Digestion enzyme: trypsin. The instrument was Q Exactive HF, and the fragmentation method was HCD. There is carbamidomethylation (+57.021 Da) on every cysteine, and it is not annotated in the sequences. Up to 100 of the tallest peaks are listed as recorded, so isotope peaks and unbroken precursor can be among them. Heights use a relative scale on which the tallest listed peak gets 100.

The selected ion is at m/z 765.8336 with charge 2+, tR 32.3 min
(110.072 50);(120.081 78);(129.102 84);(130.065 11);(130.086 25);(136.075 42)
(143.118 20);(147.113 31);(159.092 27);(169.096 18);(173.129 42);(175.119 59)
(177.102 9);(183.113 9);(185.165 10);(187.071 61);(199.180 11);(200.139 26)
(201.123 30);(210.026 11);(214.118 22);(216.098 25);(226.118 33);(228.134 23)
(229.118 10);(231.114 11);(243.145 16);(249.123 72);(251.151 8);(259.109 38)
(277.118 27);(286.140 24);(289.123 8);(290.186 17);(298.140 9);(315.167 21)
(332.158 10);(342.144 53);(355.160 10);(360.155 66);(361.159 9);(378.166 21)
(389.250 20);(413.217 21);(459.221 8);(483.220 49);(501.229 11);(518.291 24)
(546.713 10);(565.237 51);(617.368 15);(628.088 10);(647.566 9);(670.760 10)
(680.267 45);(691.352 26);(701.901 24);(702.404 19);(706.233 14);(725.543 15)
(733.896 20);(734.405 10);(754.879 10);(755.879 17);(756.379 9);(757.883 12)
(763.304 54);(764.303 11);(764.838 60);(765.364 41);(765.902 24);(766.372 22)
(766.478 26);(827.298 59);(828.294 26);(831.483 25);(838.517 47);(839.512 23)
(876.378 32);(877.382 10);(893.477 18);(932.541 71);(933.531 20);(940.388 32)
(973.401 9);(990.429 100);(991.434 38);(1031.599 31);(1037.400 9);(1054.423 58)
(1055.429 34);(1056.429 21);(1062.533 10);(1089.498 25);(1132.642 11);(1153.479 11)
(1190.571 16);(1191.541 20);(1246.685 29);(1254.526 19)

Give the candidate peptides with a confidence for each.
EFTVNIM(ox)DTCER 0.99

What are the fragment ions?
990.429 (y8-CH4SO), 120.081 (imm F), 249.123 (a2), 360.155 (b3-H2O), 827.298 (y6), 175.119 (y1), 1054.423 (y8), 763.304 (y6-CH4SO), 565.237 (y4), 680.267 (y5), 259.109 (b2-H2O), 991.434 (y8-CH4SO iso1), 1055.429 (y8 iso1), 940.388 (y7), 277.118 (b2), 828.294 (y6 iso1), 1089.498 (y9-CH4SO), 1056.429 (y8 iso2), 315.167 (int(TVN)), 378.166 (b3), 1254.526 (y10), 1153.479 (y9), 764.303 (y6-CH4SO iso1), 1037.400 (y8-NH3), 361.159 (b3-H2O iso1), 459.221 (b4-H2O)

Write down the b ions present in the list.
b2 and b3.

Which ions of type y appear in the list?
y1, y4, y5, y6, y7, y8, y9 and y10.

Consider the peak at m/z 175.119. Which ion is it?
m/z: 175.119 | Ion: y1 | Description: the last residue (R), charge 1+

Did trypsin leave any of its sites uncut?
Zero missed sites.